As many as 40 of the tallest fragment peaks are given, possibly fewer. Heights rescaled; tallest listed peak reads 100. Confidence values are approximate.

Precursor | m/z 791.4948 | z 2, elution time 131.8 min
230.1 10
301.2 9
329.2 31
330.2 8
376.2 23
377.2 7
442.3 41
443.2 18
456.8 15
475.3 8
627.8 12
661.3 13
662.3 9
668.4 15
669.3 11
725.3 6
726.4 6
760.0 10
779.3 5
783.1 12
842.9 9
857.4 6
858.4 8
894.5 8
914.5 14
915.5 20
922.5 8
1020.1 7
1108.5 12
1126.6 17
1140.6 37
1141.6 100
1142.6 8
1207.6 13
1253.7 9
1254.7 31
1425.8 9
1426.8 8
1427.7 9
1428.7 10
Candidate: (tmt)-VLPEGPVWVK(tmt)
Posterior probability: 0.99
Mods: a TMT 6/10/11-plex tag on the N-terminus and a TMT 6/10/11-plex tag on K10; Calculated monoisotopic mass: 1580.9696 Da; Error: +3.4 ppm; Explained intensity: 38%; Bonds covered: 7 of 9; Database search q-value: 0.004; Protein match: Basement membrane-specific heparan sulfate proteoglycan core protein (HSPG2, P98160); Position in protein: 3116-3125; Specificity: one end was not made by the enzyme; Residues whose order the peaks leave open: P3-E4, P6-V7
Peak assignments:
mz,ion
301.2,a1
329.2,b1
376.2,y1
377.2,y1 isotope
442.3,b2
475.3,y2
627.8,y9++
661.3,y3
668.4,b4
725.3,b5
857.4,y5
914.5,y6
1140.6,y8
1253.7,y9

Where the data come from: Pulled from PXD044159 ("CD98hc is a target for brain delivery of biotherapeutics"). Species sampled: Homo sapiens. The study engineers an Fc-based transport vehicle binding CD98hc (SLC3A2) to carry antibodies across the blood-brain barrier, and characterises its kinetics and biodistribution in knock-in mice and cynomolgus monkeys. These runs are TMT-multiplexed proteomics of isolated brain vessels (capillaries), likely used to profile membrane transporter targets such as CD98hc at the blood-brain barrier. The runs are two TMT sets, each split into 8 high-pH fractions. The peptides result from digestion with trypsin. Precursors were fragmented using CID; instrument: Orbitrap Fusion. Fragments were measured at unit resolution, so match them within 0.5 m/z.